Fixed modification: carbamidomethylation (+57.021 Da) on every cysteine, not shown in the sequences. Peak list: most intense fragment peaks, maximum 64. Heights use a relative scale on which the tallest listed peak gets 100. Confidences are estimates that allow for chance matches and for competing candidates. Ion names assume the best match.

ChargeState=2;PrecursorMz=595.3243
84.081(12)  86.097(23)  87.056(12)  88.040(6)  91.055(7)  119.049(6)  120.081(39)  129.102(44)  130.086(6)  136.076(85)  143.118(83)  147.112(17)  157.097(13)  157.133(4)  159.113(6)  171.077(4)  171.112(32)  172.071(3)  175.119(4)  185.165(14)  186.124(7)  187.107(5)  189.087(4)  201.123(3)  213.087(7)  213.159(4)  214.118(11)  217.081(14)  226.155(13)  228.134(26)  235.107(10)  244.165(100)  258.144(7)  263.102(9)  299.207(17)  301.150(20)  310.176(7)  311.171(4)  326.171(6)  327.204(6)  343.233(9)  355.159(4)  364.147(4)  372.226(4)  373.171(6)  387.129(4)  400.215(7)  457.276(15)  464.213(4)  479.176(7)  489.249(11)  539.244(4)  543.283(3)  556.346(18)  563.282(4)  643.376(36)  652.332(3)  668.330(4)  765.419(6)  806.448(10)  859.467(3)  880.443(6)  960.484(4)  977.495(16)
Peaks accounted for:
* 147.112 = y1
* 310.176 = y2
* 539.244 = y4
* 652.332 = y5
* 765.419 = y6
* 880.443 = y7
* 977.495 = y8
* 489.249 = y8(2+)
* 213.159 = b2
* 129.102 = y1-H2O
* 130.086 = y1-NH3
* 185.165 = a2
* 326.171 = int PDL
* 84.081 = Imm-K-NH3
* 86.097 = Imm-L/I
* 87.056 = Imm-N
* 88.040 = Imm-D
* 136.076 = Imm-Y
ID: IVPDLINDYK
Probability correct: 99%
Runners-up: none close
Mods: none | Precursor mass error: -4.2 ppm | Measured neutral mass: 1188.634 Da | Order not fixed by the main ion series: I1-V2, N7-D8
Another precursor seems to contribute: AVGVTDFDGNYSVNVPK, charge 3, m/z 594.63; its peaks: b2 171.112, b3 228.134, y2 244.165, b4 327.204, y3 343.233, y4 457.276, y5 556.346, y6 643.376

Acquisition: Origin (species): Segatella baroniae B14. The sample: strain: B14; material: cells; medium: M2-B. Enzyme: trypsin. Spectra were acquired by HCD fragmentation; the instrument was Q Exactive HF.